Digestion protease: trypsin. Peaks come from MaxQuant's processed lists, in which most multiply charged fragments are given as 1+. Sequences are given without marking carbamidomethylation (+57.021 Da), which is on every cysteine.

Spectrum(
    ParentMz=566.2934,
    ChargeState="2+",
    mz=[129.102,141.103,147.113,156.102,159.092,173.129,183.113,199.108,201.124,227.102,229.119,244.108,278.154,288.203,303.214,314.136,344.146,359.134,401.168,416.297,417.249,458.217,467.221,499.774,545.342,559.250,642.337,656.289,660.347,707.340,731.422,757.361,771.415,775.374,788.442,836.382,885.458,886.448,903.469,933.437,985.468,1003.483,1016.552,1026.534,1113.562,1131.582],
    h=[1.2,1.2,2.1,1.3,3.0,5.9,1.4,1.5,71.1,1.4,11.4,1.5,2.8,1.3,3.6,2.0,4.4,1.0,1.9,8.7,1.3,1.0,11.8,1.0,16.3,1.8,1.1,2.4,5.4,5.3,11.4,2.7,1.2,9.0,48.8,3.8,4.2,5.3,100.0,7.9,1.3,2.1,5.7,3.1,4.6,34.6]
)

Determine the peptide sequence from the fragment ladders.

The 2+ precursor ion, m/z 566.2934, has neutral mass 1130.572 Da.

y series from the C-terminal end, starting value H2O + H+ (19.018):
y1 147.113: +128.095 = K
y2 303.214: +156.101 = R
y3 416.297: +113.083 = L/I
y4 545.342: +129.045 = E
y5 731.422: +186.080 = W
y6 788.442: +57.020 = G
y7 903.469: +115.027 = D
y8 1016.552: +113.083 = L/I
Final y -> MH+: 115.03 = D

In the b series, reading runs from the N-terminus and begins at a proton (1.007):
b2 229.119: +228.112 = a gap consistent with D + L/I, or E + V, or M + P
b3 344.146: +115.027 = D
b4 401.168: +57.022 = G
b ion 985.468: +584.300 = an unassigned stretch
Last b ion to MH+ minus water: 128.10 = K

Result: DIDGWEIRK, 1130.572 Da (calculated). The masses do not tell L from I, so that choice is not read from the ladders.

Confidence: 0.99
Peak identities: 147.113 y1, 303.214 y2, 416.297 y3, 545.342 y4, 731.422 y5, 788.442 y6, 903.469 y7, 1016.552 y8, 229.119 b2, 344.146 b3, 401.168 b4, 985.468 b8, 129.102 y1-H2O, 771.415 y6-NH3, 885.458 y7-H2O, 886.448 y7-NH3, 499.774 y8-H2O(2+), 201.124 a2, 1131.582 parent, 244.108 GW internal, 359.134 DGW internal, 159.092 imm. W